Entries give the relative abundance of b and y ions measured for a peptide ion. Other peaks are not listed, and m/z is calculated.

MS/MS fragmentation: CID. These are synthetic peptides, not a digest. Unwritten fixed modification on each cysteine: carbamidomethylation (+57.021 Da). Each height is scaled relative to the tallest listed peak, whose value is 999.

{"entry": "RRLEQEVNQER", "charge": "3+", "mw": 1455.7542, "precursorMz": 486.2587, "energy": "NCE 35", "peakList": [[157.11, 34, "b2^2"], [175.12, 218, "y1"], [213.65, 46, "b3^2"], [273.64, 23, "y4^2"], [278.17, 126, "b4^2"], [304.16, 80, "y2"], [313.21, 80, "b2"], [323.17, 34, "y5^2"], [342.20, 46, "b5^2"], [387.69, 57, "y6^2"], [406.72, 344, "b6^2"], [426.29, 46, "b3"], [432.22, 57, "y3"], [451.72, 80, "y7^2"], [456.26, 92, "b7^2"], [513.28, 172, "b8^2"], [546.26, 517, "y4"], [555.34, 23, "b4"], [577.31, 253, "b9^2"], [641.83, 999, "b10^2"], [645.33, 195, "y5"], [650.83, 103, "y10^2"], [774.37, 46, "y6"], [902.43, 92, "y7"]]}

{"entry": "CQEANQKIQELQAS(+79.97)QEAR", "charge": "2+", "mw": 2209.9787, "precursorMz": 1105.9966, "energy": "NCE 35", "peakList": [[375.20, 270, "y3"], [418.14, 190, "b3"], [489.18, 210, "b4"], [503.26, 260, "y4"], [550.76, 50, "b9^2"], [556.24, 120, "y9^2"], [603.22, 250, "b5"], [615.28, 220, "b10^2"], [620.27, 90, "y10^2"], [670.26, 400, "y5"], [671.82, 90, "b11^2"], [731.28, 310, "b6"], [741.29, 140, "y6"], [771.37, 410, "b13^2"], [804.89, 80, "y13^2"], [854.87, 50, "b14^2"], [859.37, 120, "b7"], [861.91, 250, "y14^2"], [869.35, 60, "y7"], [897.43, 320, "y15^2"], [918.90, 190, "b15^2"], [961.95, 210, "y16^2"], [972.46, 709, "b8"], [982.44, 999, "y8"], [983.42, 70, "b16^2"], [1018.94, 40, "b17^2"], [1025.98, 260, "y17^2"], [1229.56, 400, "b10"], [1239.54, 40, "y10"], [1342.64, 280, "b11"], [1352.62, 440, "y11"], [1470.70, 320, "b12"], [1480.72, 290, "y12"], [1541.74, 220, "b13"], [1608.77, 20, "y13"], [1722.82, 100, "y14"], [1793.85, 60, "y15"], [1836.79, 120, "b15"], [1922.90, 30, "y16"]]}

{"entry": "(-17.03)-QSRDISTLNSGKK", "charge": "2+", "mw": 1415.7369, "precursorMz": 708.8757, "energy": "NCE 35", "peakList": [[275.21, 60, "y2"], [332.23, 80, "y3"], [335.66, 160, "b6^2"], [355.17, 160, "b3"], [374.22, 160, "y7^2"], [417.74, 20, "y8^2"], [419.26, 200, "y4"], [442.73, 20, "b8^2"], [470.20, 519, "b4"], [474.28, 20, "y9^2"], [499.75, 30, "b9^2"], [531.79, 60, "y10^2"], [533.30, 839, "y5"], [543.26, 90, "b10^2"], [571.78, 30, "b11^2"], [583.28, 370, "b5"], [609.84, 150, "y11^2"], [635.82, 220, "b12^2"], [646.39, 260, "y6"], [653.36, 60, "y12^2"], [670.32, 300, "b6"], [747.44, 180, "y7"], [771.36, 380, "b7"], [834.47, 280, "y8"], [884.45, 629, "b8"], [947.55, 400, "y9"], [998.49, 809, "b9"], [1062.58, 100, "y10"], [1085.52, 490, "b10"], [1142.54, 959, "b11"], [1270.64, 999, "b12"]]}

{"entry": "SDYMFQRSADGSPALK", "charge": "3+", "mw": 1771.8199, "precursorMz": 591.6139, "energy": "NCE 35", "peakList": [[203.07, 60, "b2"], [366.13, 210, "b3"], [423.22, 10, "y9^2"], [428.29, 30, "y4"], [464.70, 120, "b7^2"], [497.17, 100, "b4"], [501.27, 130, "y10^2"], [508.22, 120, "b8^2"], [515.32, 70, "y5"], [543.74, 210, "b9^2"], [565.30, 390, "y11^2"], [572.34, 160, "y6"], [601.25, 70, "b10^2"], [629.76, 150, "b11^2"], [638.84, 999, "y12^2"], [644.24, 90, "b5"], [673.28, 20, "b12^2"], [687.37, 509, "y7"], [704.36, 609, "y13^2"], [757.32, 20, "b14^2"], [758.40, 100, "y8"], [772.30, 170, "b6"], [785.89, 849, "y14^2"], [813.86, 20, "b15^2"], [843.40, 30, "y15^2"], [845.44, 80, "y9"], [928.40, 10, "b7"], [1258.52, 10, "b11"]]}

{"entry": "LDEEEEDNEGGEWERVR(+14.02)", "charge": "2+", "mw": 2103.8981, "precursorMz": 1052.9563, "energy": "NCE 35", "peakList": [[358.16, 10, "b3"], [444.30, 70, "y3"], [487.20, 20, "b4"], [501.76, 100, "y8^2"], [566.28, 20, "y9^2"], [573.35, 20, "y4"], [616.25, 20, "b5"], [623.30, 999, "y10^2"], [680.82, 190, "y11^2"], [745.29, 220, "b6"], [759.43, 140, "y5"], [809.86, 180, "y13^2"], [860.32, 70, "b7"], [874.38, 200, "y14^2"], [888.47, 40, "y6"], [938.90, 979, "y15^2"], [945.49, 40, "y7"], [958.89, 20, "b16^2"], [974.36, 20, "b8"], [996.41, 90, "y16^2"], [1002.51, 240, "y8"], [1103.40, 50, "b9"], [1131.55, 30, "y9"], [1217.44, 20, "b11"], [1245.60, 190, "y10"], [1346.49, 20, "b12"], [1661.61, 10, "b14"], [1817.71, 10, "b15"], [1916.78, 80, "b16"]]}

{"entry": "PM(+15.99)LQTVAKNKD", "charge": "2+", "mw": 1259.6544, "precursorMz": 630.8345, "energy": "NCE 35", "peakList": [[245.10, 109, "b2"], [262.14, 65, "y2"], [358.18, 65, "b3"], [376.18, 109, "y3"], [443.25, 43, "b8^2"], [486.24, 152, "b4"], [500.27, 65, "b9^2"], [504.28, 130, "y4"], [508.79, 43, "y9^2"], [564.32, 999, "b10^2"], [575.31, 239, "y5"], [582.31, 521, "y10^2"], [587.29, 195, "b5"], [674.38, 87, "y6"], [686.35, 109, "b6"], [757.39, 65, "b7"], [775.43, 130, "y7"], [885.49, 152, "b8"], [903.49, 65, "y8"], [999.53, 152, "b9"], [1016.57, 217, "y9"]]}